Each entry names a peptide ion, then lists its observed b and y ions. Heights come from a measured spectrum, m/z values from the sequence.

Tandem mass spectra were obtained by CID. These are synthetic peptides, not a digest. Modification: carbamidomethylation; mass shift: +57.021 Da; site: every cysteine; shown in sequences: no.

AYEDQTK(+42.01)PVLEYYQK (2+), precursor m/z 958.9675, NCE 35
364.150, 20 b3+
438.235, 10 y3+
439.698, 20 b7++
479.177, 40 b4+
605.329, 10 y9++
607.236, 60 b5+
655.853, 10 y10++
708.284, 290 b6+
719.882, 20 y11++
777.396, 20 y12++
841.917, 90 y13++
843.425, 20 y6+
885.915, 80 b14++
923.449, 20 y14++
942.493, 90 y7+
1209.651, 999 y9+
1310.699, 280 y10+
1438.758, 40 y11+
1553.785, 30 y12+
1770.822, 30 b14+

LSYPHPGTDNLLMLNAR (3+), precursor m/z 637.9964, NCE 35
201.123, 16 b2+
302.665, 33 y5++
359.207, 49 y6++
360.199, 180 y3+
461.239, 49 b4+
472.771, 16 y8++
473.283, 475 y4+
484.727, 33 b9++
541.749, 49 b10++
580.808, 49 y10++
598.298, 508 b5+
604.324, 999 y5+
609.319, 49 y11++
654.833, 344 b12++
657.845, 180 y12++
717.408, 540 y6+
720.353, 868 b13++
726.375, 98 y13++
752.373, 16 b7+
774.901, 459 y14++
776.895, 65 b14++
830.492, 16 y7+
833.917, 16 b15++
856.433, 540 y15++
869.435, 164 b16++
899.949, 262 y16++
968.447, 16 b9+
1082.490, 49 b10+
1195.574, 82 b11+
1308.658, 33 b12+

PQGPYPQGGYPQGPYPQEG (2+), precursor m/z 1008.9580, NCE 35
430.193, 180 y4+
543.256, 120 b5+
593.257, 10 y5+
640.309, 10 b6+
690.309, 60 y6+
747.331, 260 y7+
768.367, 110 b7+
825.389, 30 b8+
882.410, 40 b9+
972.442, 999 y9+
1045.474, 919 b10+
1135.505, 40 y10+
1192.527, 20 y11+
1249.548, 70 y12+
1270.585, 310 b12+
1327.607, 60 b13+
1474.660, 120 y14+
1587.723, 240 b15+

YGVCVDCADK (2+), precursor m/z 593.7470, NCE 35
221.092, 160 b2+
262.140, 30 y2+
320.160, 130 b3+
333.177, 30 y3+
434.170, 70 y7++
480.191, 160 b4+
483.705, 400 y8++
493.208, 200 y4+
512.215, 30 y9++
579.260, 130 b5+
608.234, 420 y5+
694.286, 100 b6+
707.303, 380 y6+
854.317, 20 b7+
867.333, 999 y7+
925.354, 50 b8+
966.402, 120 y8+
1023.423, 120 y9+
1040.381, 90 b9+

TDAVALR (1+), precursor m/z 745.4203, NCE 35
288.203, 20 y2+
359.240, 20 y3+
458.225, 20 b5+
529.346, 999 y5+

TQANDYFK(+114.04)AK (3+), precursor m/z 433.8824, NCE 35
147.113, 100 y1+
218.150, 210 y2+
230.114, 180 b2+
230.648, 50 y3++
301.151, 50 b3+
304.182, 430 y4++
385.713, 430 y5++
415.194, 859 b4+
443.227, 50 y6++
460.288, 999 y3+
500.248, 110 y7++
530.221, 849 b5+
535.767, 509 y8++
541.749, 110 b8++
577.267, 130 b9++
599.796, 70 y9++
607.356, 919 y4+
693.284, 410 b6+
770.420, 20 y5+
840.352, 30 b7+
885.446, 20 y6+

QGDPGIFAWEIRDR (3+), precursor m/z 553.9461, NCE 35
437.730, 285 y6++
473.249, 190 y7++
546.783, 999 y8++
603.325, 48 y9++
631.836, 238 y10++
680.362, 619 y11++
737.875, 143 y12++
766.386, 48 y13++

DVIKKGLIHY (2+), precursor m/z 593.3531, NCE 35
182.081, 20 y1+
215.103, 90 b2+
319.140, 190 y2+
328.187, 40 b3+
429.763, 120 y7++
432.224, 50 y3+
486.305, 290 y8++
502.816, 999 b9++
535.840, 190 y9++
545.308, 20 y4+
584.377, 280 b5+
602.330, 110 y5+
641.398, 20 b6+
730.425, 260 y6+
754.482, 50 b7+
858.520, 160 y7+
867.566, 170 b8+
971.604, 60 y8+
1004.625, 20 b9+

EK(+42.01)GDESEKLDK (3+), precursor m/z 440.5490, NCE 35
147.113, 20 y1+
300.155, 20 b2+
316.684, 10 y5++
357.177, 10 b3+
360.200, 90 y6++
375.224, 10 y3+
424.722, 230 y7++
472.204, 10 b4+
473.212, 10 b8++
482.235, 120 y8++
510.746, 999 y9++
587.267, 50 b10++
595.799, 20 y10++
601.246, 10 b5+

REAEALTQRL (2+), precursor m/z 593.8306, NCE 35
286.151, 50 b2+
288.203, 10 y2+
357.188, 50 b3+
386.203, 40 b7++
416.262, 50 y3+
486.231, 340 b4+
515.780, 70 y9++
517.309, 70 y4+
528.283, 999 b9++
557.268, 120 b5+
630.393, 40 y5+
670.352, 280 b6+
701.430, 420 y6+
771.400, 170 b7+
830.473, 40 y7+
899.458, 150 b8+
901.510, 160 y8+
1030.553, 160 y9+